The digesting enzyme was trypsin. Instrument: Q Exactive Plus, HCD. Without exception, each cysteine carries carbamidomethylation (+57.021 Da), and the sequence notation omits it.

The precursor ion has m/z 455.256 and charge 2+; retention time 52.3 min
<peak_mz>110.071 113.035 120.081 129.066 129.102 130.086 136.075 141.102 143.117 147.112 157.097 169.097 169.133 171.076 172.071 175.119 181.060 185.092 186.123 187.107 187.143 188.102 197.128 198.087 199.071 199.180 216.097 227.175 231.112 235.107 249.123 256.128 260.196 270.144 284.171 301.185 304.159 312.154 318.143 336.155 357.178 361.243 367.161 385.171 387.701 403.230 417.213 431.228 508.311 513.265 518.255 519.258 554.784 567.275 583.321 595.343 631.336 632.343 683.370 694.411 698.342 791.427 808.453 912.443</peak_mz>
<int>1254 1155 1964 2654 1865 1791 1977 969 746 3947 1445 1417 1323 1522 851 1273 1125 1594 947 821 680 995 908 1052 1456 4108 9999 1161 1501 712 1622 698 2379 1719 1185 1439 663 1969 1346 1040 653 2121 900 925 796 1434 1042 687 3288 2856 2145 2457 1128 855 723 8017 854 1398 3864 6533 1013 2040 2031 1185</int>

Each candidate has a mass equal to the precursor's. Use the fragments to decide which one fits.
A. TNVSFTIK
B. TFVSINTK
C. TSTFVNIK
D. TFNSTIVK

TNVSFTIK, choice A. A count of matched b and y ions gives 8 for A, 3 for B, 3 for C and 3 for D.

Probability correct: 99%
Assigned peaks: 147.112 -> y1 | 260.196 -> y2 | 361.243 -> y3 | 508.311 -> y4 | 595.343 -> y5 | 694.411 -> y6 | 808.453 -> y7 | 216.097 -> b2 | 129.102 -> y1-H2O | 130.086 -> y1-NH3 | 791.427 -> y7-NH3 | 198.087 -> b2-H2O | 199.071 -> b2-NH3 | 385.171 -> b4-NH3 | 188.102 -> a2 | 169.097 -> internal-VS-H2O | 187.107 -> internal-VS | 231.112 -> internal-FT-H2O | 235.107 -> internal-SF | 249.123 -> internal-FT | 318.143 -> internal-SFT-H2O | 336.155 -> internal-SFT | 120.081 -> imm(F)
Likely co-fragmented peptide: SPAPVDVDDALHK, 3+, precursor 455.23. Ions: 185.092 -> b2 | 256.128 -> b3 | 284.171 -> y2 | 567.275 -> b6 | 583.321 -> y5 | 698.342 -> y6 | 912.443 -> y8